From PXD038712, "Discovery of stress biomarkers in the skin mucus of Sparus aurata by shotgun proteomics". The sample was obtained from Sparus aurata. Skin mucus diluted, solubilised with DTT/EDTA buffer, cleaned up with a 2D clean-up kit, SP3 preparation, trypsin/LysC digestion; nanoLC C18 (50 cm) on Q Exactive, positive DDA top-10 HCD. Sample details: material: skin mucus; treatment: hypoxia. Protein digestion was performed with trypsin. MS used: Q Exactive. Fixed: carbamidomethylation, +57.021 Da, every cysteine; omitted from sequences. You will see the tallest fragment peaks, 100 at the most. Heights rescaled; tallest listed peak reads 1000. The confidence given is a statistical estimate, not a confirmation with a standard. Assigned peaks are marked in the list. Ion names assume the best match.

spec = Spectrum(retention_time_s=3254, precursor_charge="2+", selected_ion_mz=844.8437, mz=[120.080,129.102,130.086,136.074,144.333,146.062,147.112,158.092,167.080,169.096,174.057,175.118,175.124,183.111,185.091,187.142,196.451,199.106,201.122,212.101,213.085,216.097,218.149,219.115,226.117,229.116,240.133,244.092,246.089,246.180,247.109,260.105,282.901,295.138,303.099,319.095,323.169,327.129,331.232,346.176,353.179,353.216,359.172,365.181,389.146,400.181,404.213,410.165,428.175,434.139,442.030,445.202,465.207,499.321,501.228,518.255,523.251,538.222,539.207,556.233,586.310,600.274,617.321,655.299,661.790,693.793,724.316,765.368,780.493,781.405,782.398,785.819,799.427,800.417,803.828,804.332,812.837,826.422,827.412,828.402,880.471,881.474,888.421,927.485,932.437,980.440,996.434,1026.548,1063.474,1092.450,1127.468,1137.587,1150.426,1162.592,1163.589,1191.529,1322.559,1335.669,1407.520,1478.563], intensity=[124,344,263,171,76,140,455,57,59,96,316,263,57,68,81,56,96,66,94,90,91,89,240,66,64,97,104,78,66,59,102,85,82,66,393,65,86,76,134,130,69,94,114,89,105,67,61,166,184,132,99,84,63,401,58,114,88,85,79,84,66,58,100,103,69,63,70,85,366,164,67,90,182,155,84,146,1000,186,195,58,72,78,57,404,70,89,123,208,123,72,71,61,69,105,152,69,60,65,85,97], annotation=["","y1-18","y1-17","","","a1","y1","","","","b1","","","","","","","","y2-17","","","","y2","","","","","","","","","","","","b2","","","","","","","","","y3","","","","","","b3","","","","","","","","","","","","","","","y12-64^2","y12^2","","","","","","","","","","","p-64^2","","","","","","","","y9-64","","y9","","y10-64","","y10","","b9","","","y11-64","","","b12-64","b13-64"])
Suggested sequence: (ac)-MEMQMGERDSSM(ox)AK [possible, 50%]; alternatively (ac)-MEMQM(ox)GERDSSMAK [possible, 45%]
Same sequence; the site is what is uncertain.
Organism: Sparus aurata